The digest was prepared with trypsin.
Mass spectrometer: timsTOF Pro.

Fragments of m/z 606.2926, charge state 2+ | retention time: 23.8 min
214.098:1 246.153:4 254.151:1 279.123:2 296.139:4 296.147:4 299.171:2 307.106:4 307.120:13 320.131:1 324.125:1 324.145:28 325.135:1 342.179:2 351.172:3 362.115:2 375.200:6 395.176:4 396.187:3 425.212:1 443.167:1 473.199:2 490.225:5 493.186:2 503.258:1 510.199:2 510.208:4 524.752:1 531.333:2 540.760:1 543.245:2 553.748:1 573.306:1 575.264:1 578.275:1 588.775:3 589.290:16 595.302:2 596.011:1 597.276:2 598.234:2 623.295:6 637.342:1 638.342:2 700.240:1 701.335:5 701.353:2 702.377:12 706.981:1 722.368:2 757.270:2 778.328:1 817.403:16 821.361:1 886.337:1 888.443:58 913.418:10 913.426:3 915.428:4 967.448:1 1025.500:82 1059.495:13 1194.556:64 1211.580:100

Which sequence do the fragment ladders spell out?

The 2+ precursor at m/z 606.2926 corresponds to a neutral mass of 1210.571 Da.

The y ladder begins at 19.018 (water plus a proton) and is read from the C-terminus:
y2 246.153: +227.135 = perhaps A + R, or L/I + N, or Q + V (order unknown)
y3 375.200: +129.047 = E
y4 490.225: +115.025 = D
y5 589.290: +99.065 = V
y6 702.377: +113.087 = L/I
y7 817.403: +115.026 = D
y8 888.443: +71.040 = A
y9 1025.500: +137.057 = H
Subtract the last y ion from the whole peptide (MH+): 186.08 = W

From a start of one proton (1.007), the b ions read from the N-terminal end:
b2 324.145: +323.138 = perhaps H + W (order unknown)
b3 395.176: +71.031 = A
b4 510.208: +115.032 = D
b5 623.295: +113.087 = L/I
b6 722.368: +99.073 = V

Partial sequence: WHADLVDE<227.135>. L stands for leucine or isoleucine, which have the same mass.

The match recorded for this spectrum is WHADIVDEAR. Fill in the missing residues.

227.135: AR, 227.138 by calculation
Calculated mass 1210.573 Da; observed 1210.571 Da.

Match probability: 0.99
Identified fragments: 246.153 = y(2), 296.147 = a(2), 324.145 = b(2), 375.200 = y(3), 395.176 = b(3), 473.199 = y(4)-NH3, 490.225 = y(4), 510.208 = b(4), 589.290 = y(5), 595.302 = a(5), 623.295 = b(5), 702.377 = y(6), 722.368 = b(6), 817.403 = y(7), 888.443 = y(8), 1025.500 = y(9), 1211.580 = precursor